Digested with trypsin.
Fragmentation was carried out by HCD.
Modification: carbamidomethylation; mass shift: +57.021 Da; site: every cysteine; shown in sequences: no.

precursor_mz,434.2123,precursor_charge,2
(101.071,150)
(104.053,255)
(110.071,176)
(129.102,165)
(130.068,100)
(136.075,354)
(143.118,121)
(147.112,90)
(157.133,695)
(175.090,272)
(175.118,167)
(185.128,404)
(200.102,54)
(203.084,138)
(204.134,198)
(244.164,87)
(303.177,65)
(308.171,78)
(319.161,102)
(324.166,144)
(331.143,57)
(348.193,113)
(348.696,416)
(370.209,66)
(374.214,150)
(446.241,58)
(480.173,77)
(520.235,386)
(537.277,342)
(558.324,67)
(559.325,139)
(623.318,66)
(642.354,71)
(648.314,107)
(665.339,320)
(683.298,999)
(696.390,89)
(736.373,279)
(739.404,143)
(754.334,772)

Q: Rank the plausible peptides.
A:
  IAYSNDGK, 99%

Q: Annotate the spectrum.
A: 147.11 y1; 204.13 y2; 319.16 y3; 520.24 y5; 683.30 y6; 754.33 y7; 185.13 b2; 348.19 b3; 129.10 y1-H2O; 157.13 a2; 480.17 internal-YSND; 136.08 Imm-Y